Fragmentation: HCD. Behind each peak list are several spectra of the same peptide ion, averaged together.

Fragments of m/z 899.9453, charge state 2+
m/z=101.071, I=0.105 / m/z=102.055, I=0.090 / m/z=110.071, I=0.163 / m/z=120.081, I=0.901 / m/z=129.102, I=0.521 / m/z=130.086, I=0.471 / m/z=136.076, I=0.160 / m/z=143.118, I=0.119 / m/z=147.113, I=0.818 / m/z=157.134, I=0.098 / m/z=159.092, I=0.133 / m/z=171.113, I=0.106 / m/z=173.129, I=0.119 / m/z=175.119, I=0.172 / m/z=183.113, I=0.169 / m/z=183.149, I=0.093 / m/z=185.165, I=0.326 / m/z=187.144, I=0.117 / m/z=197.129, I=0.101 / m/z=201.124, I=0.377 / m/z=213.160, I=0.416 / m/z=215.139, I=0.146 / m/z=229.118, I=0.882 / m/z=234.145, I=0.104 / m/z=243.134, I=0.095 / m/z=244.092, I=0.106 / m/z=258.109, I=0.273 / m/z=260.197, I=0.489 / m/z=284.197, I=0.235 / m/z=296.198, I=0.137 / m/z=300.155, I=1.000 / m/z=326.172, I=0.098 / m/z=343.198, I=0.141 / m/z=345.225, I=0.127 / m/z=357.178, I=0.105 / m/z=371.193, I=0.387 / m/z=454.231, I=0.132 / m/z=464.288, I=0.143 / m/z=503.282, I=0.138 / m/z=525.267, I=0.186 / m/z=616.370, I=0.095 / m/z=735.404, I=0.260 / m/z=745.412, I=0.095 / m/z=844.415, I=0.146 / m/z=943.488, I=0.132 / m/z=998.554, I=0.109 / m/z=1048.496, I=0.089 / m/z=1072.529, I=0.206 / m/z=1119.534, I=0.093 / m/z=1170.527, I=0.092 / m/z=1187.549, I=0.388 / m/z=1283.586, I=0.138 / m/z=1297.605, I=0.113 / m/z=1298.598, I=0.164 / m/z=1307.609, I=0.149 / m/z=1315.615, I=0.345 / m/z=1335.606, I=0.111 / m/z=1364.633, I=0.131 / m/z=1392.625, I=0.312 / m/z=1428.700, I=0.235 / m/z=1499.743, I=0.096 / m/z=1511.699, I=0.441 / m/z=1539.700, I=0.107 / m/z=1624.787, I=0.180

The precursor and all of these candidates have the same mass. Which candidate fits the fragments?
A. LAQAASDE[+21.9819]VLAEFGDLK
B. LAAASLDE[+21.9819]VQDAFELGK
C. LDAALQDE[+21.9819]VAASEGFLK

The answer is C. b and y ion matches: 3 for A, 2 for B and 16 for C.

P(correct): 99%
Matched peaks:
- 147.113: y1
- 260.197: y2
- 464.288: y4
- 1072.529: y10
- 1187.549: y11
- 1315.615: y12
- 1428.700: y13
- 1499.743: y14
- 229.118: b2
- 300.155: b3
- 371.193: b4
- 1048.496: b10
- 1119.534: b11
- 1335.606: b13
- 1392.625: b14
- 1539.700: b15
- 129.102: y1-H2O
- 130.086: y1-NH3
- 1170.527: y11-NH3
- 1297.605: y12-H2O
- 1298.598: y12-NH3
- 201.124: a2
- 343.198: a4
- 1307.609: a13
- 1364.633: a14
- 1511.699: a15
- 143.118: VA-CO internal
- 171.113: VA internal
- 244.092: QD internal
- 258.109: DAA internal
- 357.178: LQD internal
- 101.071: imm(Q)
- 102.055: imm(E)
- 120.081: imm(F)